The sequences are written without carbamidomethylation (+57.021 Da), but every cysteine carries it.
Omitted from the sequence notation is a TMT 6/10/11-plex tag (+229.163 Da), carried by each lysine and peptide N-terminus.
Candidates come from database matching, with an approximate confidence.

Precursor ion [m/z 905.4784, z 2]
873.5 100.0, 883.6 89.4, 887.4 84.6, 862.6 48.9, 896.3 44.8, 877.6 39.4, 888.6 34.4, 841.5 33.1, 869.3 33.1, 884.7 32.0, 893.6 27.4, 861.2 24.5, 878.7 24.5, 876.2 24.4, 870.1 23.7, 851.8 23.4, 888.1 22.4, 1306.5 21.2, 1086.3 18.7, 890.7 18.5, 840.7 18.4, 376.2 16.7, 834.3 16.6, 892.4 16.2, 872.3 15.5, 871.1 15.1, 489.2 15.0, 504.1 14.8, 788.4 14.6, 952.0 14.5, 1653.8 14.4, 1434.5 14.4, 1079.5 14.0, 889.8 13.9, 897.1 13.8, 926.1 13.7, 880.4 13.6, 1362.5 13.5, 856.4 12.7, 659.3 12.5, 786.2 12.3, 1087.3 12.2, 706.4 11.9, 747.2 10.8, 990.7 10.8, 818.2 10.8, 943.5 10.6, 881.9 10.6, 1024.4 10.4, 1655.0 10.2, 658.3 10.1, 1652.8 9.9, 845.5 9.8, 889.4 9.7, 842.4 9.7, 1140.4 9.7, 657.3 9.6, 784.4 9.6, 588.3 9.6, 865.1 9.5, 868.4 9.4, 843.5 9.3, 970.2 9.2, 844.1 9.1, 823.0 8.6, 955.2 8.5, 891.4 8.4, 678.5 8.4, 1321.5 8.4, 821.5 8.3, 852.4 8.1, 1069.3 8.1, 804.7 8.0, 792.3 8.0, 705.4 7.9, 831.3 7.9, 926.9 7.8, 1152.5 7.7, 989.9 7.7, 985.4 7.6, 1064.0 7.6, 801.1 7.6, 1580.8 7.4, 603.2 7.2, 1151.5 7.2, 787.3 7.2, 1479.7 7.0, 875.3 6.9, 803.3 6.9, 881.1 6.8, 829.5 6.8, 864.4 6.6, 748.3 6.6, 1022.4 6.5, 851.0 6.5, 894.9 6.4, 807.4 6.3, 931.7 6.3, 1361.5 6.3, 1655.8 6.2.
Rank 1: TSAVASGLQFDVETR, 0.90
PTMs: only the fixed ones
Molecular formula: C75[13C]4H129N20[15N]O27
Theoretical neutral mass: 1808.9471 Da
Matched intensity: 9%
Bonds covered: 6 of 14
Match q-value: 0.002
Organism: Mus musculus
Observed mass: 1808.942 Da
Order not shown by the fragments: S2-A3, S6-G7, L8-D11, V12-R15
Ions assigned:
489.2 → b3
504.1 → y4 or y8++
588.3 → b4
659.3 → b5
803.3 → b7
896.3 → prec-H2O++
1151.5 → y10
1306.5 → b11
1321.5 → y12
1479.7 → y14

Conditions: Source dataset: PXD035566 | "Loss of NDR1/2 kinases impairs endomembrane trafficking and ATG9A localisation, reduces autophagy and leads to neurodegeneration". The material is from Mus musculus. Recorded for this sample: strain: C57BL/6J background; material: hippocampus; time: postnatal day 20; extract: total proteome (phospho-enrichment flow-through), high-pH reversed-phase fraction; tmt mix: 5 control and 5 Ndr1/2 double knockout hippocampi; fraction: high-pH fraction 4. Enzymatic digestion was performed using trypsin. Instrument = Orbitrap Eclipse; fragmentation = CID. Fragments were measured at unit resolution, so match them within 0.5 m/z.